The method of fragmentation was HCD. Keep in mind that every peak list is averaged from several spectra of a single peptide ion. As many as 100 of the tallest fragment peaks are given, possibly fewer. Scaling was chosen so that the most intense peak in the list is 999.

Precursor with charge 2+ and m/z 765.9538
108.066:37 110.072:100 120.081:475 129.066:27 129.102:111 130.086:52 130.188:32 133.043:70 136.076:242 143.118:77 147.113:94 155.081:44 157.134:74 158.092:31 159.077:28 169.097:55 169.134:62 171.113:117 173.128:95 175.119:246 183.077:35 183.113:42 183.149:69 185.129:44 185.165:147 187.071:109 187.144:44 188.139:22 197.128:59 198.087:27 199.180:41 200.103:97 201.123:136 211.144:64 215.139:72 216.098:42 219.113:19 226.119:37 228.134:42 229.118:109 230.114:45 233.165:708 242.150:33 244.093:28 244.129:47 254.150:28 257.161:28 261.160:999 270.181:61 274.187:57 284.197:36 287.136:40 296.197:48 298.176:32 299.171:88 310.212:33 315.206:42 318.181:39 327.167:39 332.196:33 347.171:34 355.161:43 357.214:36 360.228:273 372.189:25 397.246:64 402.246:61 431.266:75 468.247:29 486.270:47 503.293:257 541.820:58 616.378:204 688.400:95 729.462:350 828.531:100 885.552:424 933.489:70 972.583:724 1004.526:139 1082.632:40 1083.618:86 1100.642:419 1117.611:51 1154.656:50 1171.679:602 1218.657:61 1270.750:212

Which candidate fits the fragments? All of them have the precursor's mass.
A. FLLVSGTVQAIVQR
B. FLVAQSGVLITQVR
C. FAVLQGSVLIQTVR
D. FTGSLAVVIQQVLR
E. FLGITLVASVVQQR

FLVAQSGVLITQVR (B). The number of matched b and y ions is 5 for A, 15 for B, 11 for C, 1 for D and 6 for E.

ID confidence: 99%
Matched peaks: 120.081: Imm-F | 143.118: int. VA-CO | 158.092: y1-NH3 | 171.113: int. VA | 175.119: y1 | 187.144: int. IT-CO | 197.128: int. IT-H2O | 198.087: int. QS-H2O | 200.103: int. AQ | 215.139: int. IT | 216.098: int. QS | 226.119: int. SGV-H2O | 228.134: int. QV | 230.114: int. TQ | 233.165: a2 | 244.129: int. SGV | 257.161: y2-NH3 | 261.160: b2 | 270.181: int. GVL | 274.187: y2 | 284.197: int. LVA | 287.136: int. AQS | 299.171: int. VAQ | 357.214: int. SGVL | 360.228: b3 | 372.189: int. QSGV | 402.246: y3 | 431.266: b4 | 486.270: y4-NH3 | 503.293: y4 | 541.820: y10-H2O(2+) | 616.378: y5 | 729.462: y6 | 828.531: y7 | 885.552: y8 | 972.583: y9 | 1082.632: y10-H2O | 1083.618: y10-NH3 | 1100.642: y10 | 1154.656: y11-NH3 | 1171.679: y11 | 1270.750: y12